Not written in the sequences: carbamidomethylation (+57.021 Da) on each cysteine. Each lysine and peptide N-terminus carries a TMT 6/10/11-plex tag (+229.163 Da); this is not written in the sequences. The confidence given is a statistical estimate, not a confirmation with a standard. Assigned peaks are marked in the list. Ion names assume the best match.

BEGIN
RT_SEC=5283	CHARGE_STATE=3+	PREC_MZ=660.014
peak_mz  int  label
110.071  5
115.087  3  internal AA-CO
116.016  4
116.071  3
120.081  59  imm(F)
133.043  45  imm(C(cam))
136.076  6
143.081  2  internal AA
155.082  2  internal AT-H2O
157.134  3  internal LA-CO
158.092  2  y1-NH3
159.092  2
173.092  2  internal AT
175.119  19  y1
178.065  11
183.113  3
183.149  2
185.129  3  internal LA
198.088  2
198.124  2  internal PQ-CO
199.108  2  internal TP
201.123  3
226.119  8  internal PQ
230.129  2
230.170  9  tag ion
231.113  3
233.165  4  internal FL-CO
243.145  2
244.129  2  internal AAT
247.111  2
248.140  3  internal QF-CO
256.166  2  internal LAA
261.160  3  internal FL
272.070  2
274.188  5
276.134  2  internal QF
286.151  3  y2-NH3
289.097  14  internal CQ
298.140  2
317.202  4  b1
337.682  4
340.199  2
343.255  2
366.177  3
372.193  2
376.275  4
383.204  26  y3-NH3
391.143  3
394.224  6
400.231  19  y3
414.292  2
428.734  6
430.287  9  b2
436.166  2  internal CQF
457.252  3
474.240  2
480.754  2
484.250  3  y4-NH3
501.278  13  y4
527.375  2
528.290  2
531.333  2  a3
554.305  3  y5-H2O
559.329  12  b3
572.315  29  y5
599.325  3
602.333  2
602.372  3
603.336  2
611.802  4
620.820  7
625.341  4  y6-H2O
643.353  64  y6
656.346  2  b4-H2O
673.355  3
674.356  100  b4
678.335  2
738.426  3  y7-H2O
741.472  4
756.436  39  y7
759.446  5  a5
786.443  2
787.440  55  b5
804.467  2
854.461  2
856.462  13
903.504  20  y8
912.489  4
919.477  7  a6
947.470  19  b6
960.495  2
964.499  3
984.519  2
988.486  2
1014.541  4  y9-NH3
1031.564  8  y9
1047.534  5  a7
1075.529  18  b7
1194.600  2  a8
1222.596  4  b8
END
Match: SLEDLCQFLAATPQR
Confidence: confident
Mods: only the fixed ones; Chemical formula: C83[13C]4H141N22[15N]O27S; Cleavages seen: 13 of 14; Protein: Nitrate import ATP-binding protein NrtC (nrtC, P38045); Residues: 381-395

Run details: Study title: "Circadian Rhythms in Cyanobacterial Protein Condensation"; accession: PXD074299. Organism: Synechococcus elongatus PCC 7942 = FACHB-805. Experimental condition: strain: PCC 7942; time: dawn; extract: insoluble pellet fraction. The protease used was trypsin. The fragmentation method was HCD, and the measurements were made on Orbitrap Fusion Lumos.